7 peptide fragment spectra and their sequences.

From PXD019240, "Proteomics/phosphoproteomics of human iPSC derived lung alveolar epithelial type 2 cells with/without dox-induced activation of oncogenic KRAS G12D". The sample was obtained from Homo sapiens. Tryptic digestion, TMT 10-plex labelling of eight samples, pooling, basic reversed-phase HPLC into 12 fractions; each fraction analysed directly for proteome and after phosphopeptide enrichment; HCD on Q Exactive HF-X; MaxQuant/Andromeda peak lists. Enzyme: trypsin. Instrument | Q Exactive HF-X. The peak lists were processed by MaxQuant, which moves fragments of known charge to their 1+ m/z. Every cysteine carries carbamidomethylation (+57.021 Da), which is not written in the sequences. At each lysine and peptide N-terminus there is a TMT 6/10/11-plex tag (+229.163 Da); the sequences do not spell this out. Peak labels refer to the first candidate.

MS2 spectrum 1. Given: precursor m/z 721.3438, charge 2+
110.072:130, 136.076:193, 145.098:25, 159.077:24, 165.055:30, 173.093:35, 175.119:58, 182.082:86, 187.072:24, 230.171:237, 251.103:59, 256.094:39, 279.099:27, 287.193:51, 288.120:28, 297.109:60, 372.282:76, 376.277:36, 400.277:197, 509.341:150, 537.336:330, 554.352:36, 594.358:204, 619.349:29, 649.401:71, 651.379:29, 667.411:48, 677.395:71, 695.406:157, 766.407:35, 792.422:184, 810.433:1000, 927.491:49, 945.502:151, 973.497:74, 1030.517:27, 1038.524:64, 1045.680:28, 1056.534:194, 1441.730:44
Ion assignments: 182.082 (y1) | 297.109 (y2) | 287.193 (b1) | 400.277 (b2) | 537.336 (b3) | 594.358 (b4) | 695.406 (b5) | 810.433 (b6) | 973.497 (b7) | 279.099 (y2-H2O) | 677.395 (b5-H2O) | 792.422 (b6-H2O) | 1056.534 (b8-H2O) | 372.282 (a2) | 509.341 (a3) | 667.411 (a5) | 945.502 (a7) | 145.098 (int(TA-CO)) | 159.077 (int(GT)) | 173.093 (int(TA)) | 187.072 (int(AD)) | 288.120 (int(TAD)) | 110.072 (immonium H) | 136.076 (immonium Y) | 230.171 (tag ion)
Assignment: GLHGTDYTADY [99%]
Formula: C61[13C]4H93N14[15N]O22
Matched intensity: 86%
Bond coverage: 9 of 10
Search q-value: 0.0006

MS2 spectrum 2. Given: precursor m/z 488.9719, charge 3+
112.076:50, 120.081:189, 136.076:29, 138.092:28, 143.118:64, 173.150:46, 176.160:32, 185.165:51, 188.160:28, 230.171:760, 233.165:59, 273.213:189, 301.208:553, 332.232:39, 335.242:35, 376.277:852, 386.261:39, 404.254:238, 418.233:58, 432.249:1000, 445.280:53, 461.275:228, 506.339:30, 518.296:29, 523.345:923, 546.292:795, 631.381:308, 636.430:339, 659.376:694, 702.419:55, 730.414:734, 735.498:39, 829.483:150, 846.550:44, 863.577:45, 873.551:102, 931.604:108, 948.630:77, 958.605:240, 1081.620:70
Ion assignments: 376.277 (y1) | 523.345 (y2) | 636.430 (y3) | 735.498 (y4) | 418.233 (b2) | 546.292 (b4) | 659.376 (b5) | 730.414 (b6) | 829.483 (b7) | 461.275 (a3) | 518.296 (a4) | 631.381 (a5) | 702.419 (a6) | 120.081 (immonium F) | 230.171 (tag ion)
Assignment: MGAGIAVLFK [99%]
Formula: C63[13C]8H119N13[15N]2O15S
Matched intensity: 65%
Bond coverage: 7 of 9
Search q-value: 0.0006

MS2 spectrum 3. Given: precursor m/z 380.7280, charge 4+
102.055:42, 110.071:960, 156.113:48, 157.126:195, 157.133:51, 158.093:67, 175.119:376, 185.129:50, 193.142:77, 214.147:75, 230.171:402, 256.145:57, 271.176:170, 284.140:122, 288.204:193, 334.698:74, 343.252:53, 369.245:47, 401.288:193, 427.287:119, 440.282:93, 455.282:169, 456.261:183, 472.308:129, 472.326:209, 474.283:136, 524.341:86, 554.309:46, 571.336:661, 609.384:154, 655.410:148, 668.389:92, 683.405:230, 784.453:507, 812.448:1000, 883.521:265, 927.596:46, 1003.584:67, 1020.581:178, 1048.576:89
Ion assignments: 175.119 (y1) | 288.204 (y2) | 401.288 (y3) | 472.326 (y4) | 609.384 (y5) | 683.405 (b4) | 812.448 (b5) | 456.261 (b6 2+) | 1048.576 (b7) | 158.093 (y1-NH3) | 271.176 (y2-NH3) | 440.282 (b2-NH3) | 655.410 (a4) | 784.453 (a5) | 1020.581 (a7) | 157.133 (int(AL-CO)) | 185.129 (int(AL)) | 102.055 (immonium E) | 110.071 (immonium H) | 230.171 (tag ion)
Assignment: RAPEEVHALLR [99%]
Formula: C64[13C]4H115N20[15N]O18
Matched intensity: 67%
Bond coverage: 7 of 10
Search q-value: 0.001

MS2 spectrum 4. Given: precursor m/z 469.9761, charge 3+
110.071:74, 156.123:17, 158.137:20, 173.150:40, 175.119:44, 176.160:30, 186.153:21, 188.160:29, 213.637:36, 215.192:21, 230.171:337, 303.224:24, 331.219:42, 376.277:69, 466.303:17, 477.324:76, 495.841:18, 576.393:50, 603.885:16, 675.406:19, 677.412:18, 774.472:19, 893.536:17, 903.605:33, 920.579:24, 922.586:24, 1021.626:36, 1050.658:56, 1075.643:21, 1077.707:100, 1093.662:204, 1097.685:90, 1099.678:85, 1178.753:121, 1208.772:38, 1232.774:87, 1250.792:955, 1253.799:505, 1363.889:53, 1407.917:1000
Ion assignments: 376.277 (y1) | 477.324 (y2) | 576.393 (y3) | 495.841 (y5 2+) | 1077.707 (y6) | 331.219 (b1) | 466.303 (b5 2+) | 303.224 (a1) | 1407.917 (precursor) | 230.171 (tag ion)
Assignment: TSGKVTK [90%]
Formula: C54[13C]12H117N12[15N]3O17
Matched intensity: 39%
Bond coverage: 5 of 6
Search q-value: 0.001

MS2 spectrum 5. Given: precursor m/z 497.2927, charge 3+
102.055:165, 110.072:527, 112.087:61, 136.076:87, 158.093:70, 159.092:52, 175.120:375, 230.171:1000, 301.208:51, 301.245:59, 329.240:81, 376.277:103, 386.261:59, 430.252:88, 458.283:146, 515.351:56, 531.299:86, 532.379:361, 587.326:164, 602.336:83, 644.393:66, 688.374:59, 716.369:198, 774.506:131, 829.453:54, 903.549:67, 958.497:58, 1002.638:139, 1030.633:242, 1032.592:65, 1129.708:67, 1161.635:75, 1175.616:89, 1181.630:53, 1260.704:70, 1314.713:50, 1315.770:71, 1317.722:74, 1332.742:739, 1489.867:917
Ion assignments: 175.120 (y1) | 532.379 (y2) | 774.506 (y4) | 903.549 (y5) | 1032.592 (y6) | 1161.635 (y7) | 329.240 (b1) | 458.283 (b2) | 587.326 (b3) | 716.369 (b4) | 829.453 (b5) | 958.497 (b6) | 158.093 (y1-NH3) | 515.351 (y2-NH3) | 644.393 (y3-NH3) | 301.245 (a1) | 688.374 (a4) | 1489.867 (precursor) | 102.055 (immonium E) | 112.087 (immonium R-NH3) | 230.171 (tag ion)
Assignment: VEEELEKR [99%]
Formula: C59[13C]8H114N14[15N]2O21
Matched intensity: 61%
Bond coverage: 7 of 7
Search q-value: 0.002

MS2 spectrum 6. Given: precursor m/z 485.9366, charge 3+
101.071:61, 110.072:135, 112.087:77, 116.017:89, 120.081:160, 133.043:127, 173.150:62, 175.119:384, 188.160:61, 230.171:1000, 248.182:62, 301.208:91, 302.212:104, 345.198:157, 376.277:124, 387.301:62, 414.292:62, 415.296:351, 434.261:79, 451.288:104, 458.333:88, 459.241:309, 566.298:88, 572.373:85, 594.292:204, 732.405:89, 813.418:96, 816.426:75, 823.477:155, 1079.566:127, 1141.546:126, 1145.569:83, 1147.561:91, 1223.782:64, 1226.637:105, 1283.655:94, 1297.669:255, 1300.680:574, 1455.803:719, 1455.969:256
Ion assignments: 175.119 (y1) | 1079.566 (y7) | 434.261 (b2) | 594.292 (b3) | 572.373 (y3-NH3) | 732.405 (y4-NH3) | 566.298 (a3) | 1455.803 (precursor) | 112.087 (immonium R-NH3) | 120.081 (immonium F) | 133.043 (immonium C(cam)) | 230.171 (tag ion)
Assignment: FGCLCGKR [98%]
Formula: C57[13C]8H108N16[15N]2O15S2
Matched intensity: 45%
Bond coverage: 4 of 7
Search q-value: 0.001

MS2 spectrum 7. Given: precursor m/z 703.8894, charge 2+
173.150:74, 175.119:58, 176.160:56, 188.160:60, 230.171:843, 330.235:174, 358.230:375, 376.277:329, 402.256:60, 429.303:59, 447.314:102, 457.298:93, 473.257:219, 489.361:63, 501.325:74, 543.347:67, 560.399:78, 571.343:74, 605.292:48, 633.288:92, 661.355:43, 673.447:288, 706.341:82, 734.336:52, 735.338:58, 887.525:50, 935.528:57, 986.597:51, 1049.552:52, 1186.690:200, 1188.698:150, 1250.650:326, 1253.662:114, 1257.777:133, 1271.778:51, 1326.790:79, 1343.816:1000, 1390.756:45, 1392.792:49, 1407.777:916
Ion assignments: 376.277 (y1) | 489.361 (y2) | 673.447 (y4) | 1049.552 (y7) | 358.230 (b1) | 473.257 (b2) | 633.288 (b3) | 734.336 (b4) | 330.235 (a1) | 605.292 (a3) | 706.341 (a4) | 230.171 (tag ion)
Assignment: QDCTPSLK [99%]
Formula: C54[13C]8H105N13[15N]2O19S
Matched intensity: 38%
Bond coverage: 6 of 7
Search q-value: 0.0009